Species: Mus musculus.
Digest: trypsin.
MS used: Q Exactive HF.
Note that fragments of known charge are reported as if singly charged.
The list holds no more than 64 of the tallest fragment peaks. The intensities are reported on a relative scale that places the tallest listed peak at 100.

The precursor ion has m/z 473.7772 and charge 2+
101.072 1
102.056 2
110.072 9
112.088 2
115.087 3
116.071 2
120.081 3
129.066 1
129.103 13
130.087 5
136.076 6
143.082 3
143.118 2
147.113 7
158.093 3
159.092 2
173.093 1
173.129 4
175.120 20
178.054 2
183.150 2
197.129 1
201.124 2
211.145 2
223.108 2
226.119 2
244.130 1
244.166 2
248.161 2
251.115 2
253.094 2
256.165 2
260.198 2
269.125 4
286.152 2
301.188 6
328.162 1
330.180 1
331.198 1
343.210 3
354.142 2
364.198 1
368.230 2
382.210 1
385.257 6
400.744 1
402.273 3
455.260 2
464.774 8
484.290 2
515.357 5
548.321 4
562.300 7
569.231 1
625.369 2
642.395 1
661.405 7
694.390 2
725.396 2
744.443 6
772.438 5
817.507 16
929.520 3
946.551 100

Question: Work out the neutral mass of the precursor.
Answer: The expression (m/z − 1.00728) × 2 evaluates to 945.540 Da.

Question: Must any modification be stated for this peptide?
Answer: None to report.

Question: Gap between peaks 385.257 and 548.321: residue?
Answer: The difference is 163.064, which corresponds to tyrosine (Y), residue mass 163.063.

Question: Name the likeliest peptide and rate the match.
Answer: ERLYPLR, 99%

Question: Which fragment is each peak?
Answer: 175.120: y1; 385.257: y3; 548.321: y4; 661.405: y5; 817.507: y6; 286.152: b2; 562.300: b4; 330.180: b5++; 772.438: b6; 158.093: y1-NH3; 368.230: y3-NH3; 400.744: y6-NH3++; 269.125: b2-NH3; 382.210: b3-NH3; 102.056: a1; 744.443: a6; 464.774: prec-H2O++; 946.551: prec; 112.088: Imm-R-NH3; 136.076: Imm-Y